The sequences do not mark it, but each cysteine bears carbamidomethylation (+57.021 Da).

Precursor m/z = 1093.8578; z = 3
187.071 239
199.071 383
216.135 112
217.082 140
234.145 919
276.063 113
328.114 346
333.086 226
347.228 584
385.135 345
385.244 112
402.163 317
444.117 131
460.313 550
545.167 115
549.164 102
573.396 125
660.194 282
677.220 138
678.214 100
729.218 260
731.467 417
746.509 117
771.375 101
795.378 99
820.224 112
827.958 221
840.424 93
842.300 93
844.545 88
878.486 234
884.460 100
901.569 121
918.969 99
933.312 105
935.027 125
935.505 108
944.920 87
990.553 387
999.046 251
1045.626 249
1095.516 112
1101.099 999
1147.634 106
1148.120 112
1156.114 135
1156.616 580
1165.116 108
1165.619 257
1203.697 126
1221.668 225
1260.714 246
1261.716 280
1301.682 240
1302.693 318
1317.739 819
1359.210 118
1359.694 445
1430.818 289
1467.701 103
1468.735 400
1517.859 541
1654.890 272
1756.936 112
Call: ETEGCDCLQGFQVTHSIGGGTGSGLGTLLISK (confidence 90%)
Chemical formula: C137H223N39O50S2
Monoisotopic mass: 3278.5547 Da
Precursor error: -1.0 ppm
Explained intensity: 40%
Order taken from the database: E1-V13, G20-T21, G22-S23, G26-T27, S31-K32
Peak assignments: 216.135 -> y2-H2O | 234.145 -> y2 | 333.086 -> int(GCD) | 347.228 -> y3 | 385.244 -> int(LGTL) | 460.313 -> y4 | 573.396 -> y5 | 731.467 -> y7 | 827.958 -> y18²⁺ | 844.545 -> y8 | 878.486 -> y19²⁺ | 901.569 -> y9 | 1045.626 -> y11 | 1203.697 -> y13 | 1260.714 -> y14 | 1261.716 -> y14 isotope | 1317.739 -> y15 | 1430.818 -> y16 | 1517.859 -> y17

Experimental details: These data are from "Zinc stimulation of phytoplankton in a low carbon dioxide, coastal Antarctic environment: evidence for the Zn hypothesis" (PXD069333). Recorded for this sample: organism: marine phytoplankton community (marine metagenome); material: seawater particulate biomass on GFF filter; setting: coastal Antarctic surface ocean, shipboard incubation. Protease for the digest: trypsin. Spectra from Orbitrap Fusion.